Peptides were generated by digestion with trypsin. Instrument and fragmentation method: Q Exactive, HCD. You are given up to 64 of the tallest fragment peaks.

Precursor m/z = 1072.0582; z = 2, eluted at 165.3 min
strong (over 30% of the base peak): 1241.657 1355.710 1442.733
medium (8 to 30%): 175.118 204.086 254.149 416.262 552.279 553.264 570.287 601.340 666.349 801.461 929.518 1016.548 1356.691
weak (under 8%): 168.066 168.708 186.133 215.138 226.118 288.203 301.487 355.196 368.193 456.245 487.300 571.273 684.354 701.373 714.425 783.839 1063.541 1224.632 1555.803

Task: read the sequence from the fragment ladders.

Precursor record: m/z 1072.0582 | charge 2+ | neutral mass 2142.102 Da.

Take water plus a proton (19.018) as the start and read the y series from the C-terminus:
y1 175.118: +156.100 = R
y2 288.203: +113.085 = L/I
y3 416.262: +128.059 = Q
y4 487.300: +71.038 = A
y5 601.340: +114.040 = N
y6 714.425: +113.085 = L/I
y7 801.461: +87.036 = S
y8 929.518: +128.057 = Q
y9 1016.548: +87.030 = S
y11 1241.657: +225.109 = a gap, perhaps P + Q
y12 1355.710: +114.053 = N
y13 1442.733: +87.023 = S
y14 1555.803: +113.070 = L/I
Remaining mass between the last y ion and MH+: 587.31 = a gap, not read here

Reading, N- to C-terminus: {587.31}LSN{225.109}SQSLNAQLR (unresolved stretches are given as masses). Any L could be I.

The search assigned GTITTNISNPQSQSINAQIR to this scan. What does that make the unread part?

587.31 Da is GTITTN, whose residues add up to 587.291.
225.109 Da is PQ, whose residues add up to 225.111.
Total: 2142.103 Da calculated, 2142.102 Da from the precursor.

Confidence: 99%
Explained peaks:
175.12  y1
288.20  y2
416.26  y3
487.30  y4
601.34  y5
714.43  y6
801.46  y7
929.52  y8
1016.55  y9
1241.66  y11
1355.71  y12
1442.73  y13
1555.80  y14
701.37  b7
1224.63  y11-NH3
254.15  b3-H2O
355.20  b4-H2O
456.25  b5-H2O
570.29  b6-H2O
571.27  b6-NH3
684.35  b7-NH3
1063.54  precursor-NH3 2+
215.14  int(TI)
226.12  int(PQ)